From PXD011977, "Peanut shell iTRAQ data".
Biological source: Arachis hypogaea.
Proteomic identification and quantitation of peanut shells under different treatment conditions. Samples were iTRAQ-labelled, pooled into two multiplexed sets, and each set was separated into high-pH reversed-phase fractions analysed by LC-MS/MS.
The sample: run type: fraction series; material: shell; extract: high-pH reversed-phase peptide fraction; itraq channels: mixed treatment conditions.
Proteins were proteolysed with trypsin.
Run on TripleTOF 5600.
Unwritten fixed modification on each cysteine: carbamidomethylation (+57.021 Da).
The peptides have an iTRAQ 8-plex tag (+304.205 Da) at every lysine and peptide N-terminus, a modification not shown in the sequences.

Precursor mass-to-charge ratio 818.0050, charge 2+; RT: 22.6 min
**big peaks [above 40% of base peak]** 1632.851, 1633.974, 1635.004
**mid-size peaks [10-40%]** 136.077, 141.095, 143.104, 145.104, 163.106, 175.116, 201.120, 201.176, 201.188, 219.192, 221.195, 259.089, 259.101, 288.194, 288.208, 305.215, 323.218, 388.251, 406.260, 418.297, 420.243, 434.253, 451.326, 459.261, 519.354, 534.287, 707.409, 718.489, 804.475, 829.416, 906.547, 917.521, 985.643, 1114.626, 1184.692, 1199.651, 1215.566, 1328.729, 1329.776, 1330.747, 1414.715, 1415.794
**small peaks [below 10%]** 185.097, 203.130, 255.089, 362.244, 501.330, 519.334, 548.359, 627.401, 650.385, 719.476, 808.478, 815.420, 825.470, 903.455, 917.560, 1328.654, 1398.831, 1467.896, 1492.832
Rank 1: TIMGPIPAVK
P(correct): 0.90
Formula: C61[13C]14H131N17[15N]2O18S
Monoisotopic mass: 1634.0051 Da
Precursor error: -5.9 ppm
Intensity explained: 16%
Bonds covered: 7 of 9
Precursor neutral mass: 1633.995 Da
Fragment ions:
451.326	y1
718.489	y4
985.643	y7
406.260	b1
519.354	b2
650.385	b3
707.409	b4
804.475	b5
917.560	b6
1184.692	b9
501.330	b2-H2O
305.215	intact tag